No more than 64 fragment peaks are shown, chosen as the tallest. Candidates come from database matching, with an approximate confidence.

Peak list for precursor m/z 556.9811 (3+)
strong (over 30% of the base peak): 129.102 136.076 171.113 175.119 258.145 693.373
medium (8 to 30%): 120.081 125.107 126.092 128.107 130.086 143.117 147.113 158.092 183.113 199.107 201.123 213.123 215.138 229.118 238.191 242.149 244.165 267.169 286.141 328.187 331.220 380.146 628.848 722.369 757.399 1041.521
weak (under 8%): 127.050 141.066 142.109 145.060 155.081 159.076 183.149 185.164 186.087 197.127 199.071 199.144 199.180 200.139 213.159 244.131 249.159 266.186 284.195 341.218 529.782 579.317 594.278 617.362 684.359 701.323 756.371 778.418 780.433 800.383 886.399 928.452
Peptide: [Acetyl]-LKEVVLQVEEERR
Conf.: favoured, 75%
Also possible: LK[Acetyl]EVVLQVEEERR - outside chance, 15%
The doubt is over which residue is modified.
Protein's organism: Homo sapiens
Neutral mass: 1667.921 Da
Peak identities (top candidate):
128.107 a1
158.092 y1-NH3
175.119 y1
266.186 b2-H2O
267.169 b2-NH3
284.195 b2
328.187 internal EVV
331.220 y2
341.218 internal VLQ
529.782 y8²⁺
579.317 y9²⁺
628.848 y10²⁺
693.373 y11²⁺
701.323 y5-NH3
800.383 y6-NH3
928.452 y7-NH3
1041.521 y8-NH3

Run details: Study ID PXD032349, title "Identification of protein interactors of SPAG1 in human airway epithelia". Taxon: Homo sapiens. The digest was prepared with trypsin. Acquired on Q Exactive HF with HCD.